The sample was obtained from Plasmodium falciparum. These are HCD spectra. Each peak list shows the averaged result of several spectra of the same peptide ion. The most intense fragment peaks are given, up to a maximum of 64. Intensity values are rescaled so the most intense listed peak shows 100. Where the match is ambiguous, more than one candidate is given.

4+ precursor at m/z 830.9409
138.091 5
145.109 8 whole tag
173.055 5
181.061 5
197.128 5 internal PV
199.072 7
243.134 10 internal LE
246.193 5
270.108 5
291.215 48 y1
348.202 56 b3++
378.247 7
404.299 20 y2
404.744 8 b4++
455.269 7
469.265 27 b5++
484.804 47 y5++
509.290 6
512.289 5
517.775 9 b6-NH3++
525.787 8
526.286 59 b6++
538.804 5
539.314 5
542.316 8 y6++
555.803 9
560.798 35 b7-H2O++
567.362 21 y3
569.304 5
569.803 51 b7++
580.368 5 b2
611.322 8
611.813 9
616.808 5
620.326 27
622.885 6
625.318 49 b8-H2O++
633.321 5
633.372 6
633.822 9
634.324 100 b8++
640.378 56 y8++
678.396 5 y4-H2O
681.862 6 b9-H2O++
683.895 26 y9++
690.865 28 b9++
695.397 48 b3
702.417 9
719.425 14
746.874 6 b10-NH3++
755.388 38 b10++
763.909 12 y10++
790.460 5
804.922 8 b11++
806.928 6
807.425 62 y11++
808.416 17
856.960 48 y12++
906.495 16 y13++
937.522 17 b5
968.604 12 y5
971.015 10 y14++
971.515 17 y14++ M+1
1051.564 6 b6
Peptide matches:
- (itraq4)-K(itraq4)YDLENSELEVVSC(cam)SPVDK(itraq4)EYIK(itraq4), 99%
Chemical formula: C136[13C]12H238N32[15N]4O47S
Explained intensity: 82%
Backbone bonds with an ion: 19 of 22
Order taken from the database: K1-Y2, P16-V17, K19-E20